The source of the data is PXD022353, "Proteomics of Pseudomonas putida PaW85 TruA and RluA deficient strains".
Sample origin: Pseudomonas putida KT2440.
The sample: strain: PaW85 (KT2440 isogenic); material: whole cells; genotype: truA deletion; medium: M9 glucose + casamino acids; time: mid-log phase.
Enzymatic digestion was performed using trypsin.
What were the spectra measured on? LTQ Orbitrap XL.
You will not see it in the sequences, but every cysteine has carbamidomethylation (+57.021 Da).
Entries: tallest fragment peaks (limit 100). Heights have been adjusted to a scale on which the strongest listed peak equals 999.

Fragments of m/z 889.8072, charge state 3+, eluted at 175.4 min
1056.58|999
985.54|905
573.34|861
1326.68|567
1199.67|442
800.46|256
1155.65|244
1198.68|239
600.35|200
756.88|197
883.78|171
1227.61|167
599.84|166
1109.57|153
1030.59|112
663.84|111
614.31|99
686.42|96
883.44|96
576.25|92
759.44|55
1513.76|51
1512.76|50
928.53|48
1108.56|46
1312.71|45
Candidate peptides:
- LM[+15.9949]GAQLRPASGEVWVAGQNLPTLSR (0.80)
- LMGAQLRPSSGEVWVAGQNLPTLSR (0.10)
More than one peptide fits the precursor and some of the fragments.
Fragment assignments for the leading candidate:
573.34,y5
614.31,b12(2+)
663.84,b13(2+)
686.42,y6
756.88,b14(2+)
800.46,y7
928.53,y8
985.54,y9
1056.58,y10
1155.65,y11
1227.61,b12
1326.68,b13
1512.76,b14
1513.76,b14 isotope